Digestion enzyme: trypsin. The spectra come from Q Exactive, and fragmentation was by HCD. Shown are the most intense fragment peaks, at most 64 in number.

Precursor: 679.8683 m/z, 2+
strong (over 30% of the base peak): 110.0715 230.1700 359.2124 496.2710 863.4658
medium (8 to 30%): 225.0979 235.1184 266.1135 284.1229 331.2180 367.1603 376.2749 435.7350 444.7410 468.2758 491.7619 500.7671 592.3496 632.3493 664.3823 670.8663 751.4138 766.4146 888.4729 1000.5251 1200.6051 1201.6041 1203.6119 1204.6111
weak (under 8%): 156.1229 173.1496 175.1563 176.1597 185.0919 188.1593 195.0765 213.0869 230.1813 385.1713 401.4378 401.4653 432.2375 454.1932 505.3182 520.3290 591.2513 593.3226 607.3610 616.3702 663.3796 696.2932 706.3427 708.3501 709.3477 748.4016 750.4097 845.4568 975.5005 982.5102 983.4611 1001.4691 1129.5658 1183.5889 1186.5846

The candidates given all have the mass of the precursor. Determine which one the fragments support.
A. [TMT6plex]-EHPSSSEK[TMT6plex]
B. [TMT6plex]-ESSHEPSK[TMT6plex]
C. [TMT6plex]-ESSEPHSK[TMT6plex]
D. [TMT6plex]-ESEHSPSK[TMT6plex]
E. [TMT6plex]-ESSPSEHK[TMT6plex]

[TMT6plex]-EHPSSSEK[TMT6plex], option A. Matched b and y ions by option: 12 for A, 5 for B, 5 for C, 5 for D and 5 for E.

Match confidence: 99%
Peak assignments: immonium H = 110.0715 | PS internal = 185.0919 | cleaved tag = 230.1700 | HP internal = 235.1184 | a1 = 331.2180 | b1 = 359.2124 | y1 = 376.2749 | y6++ = 432.2375 | a2 = 468.2758 | y7-H2O++ = 491.7619 | b2 = 496.2710 | y7++ = 500.7671 | y2 = 505.3182 | y3 = 592.3496 | b3 = 593.3226 | prec-H2O++ = 670.8663 | y5-H2O = 748.4016 | y5 = 766.4146 | y6-H2O = 845.4568 | y6 = 863.4658 | y7-H2O = 982.5102 | b7 = 983.4611 | y7 = 1000.5251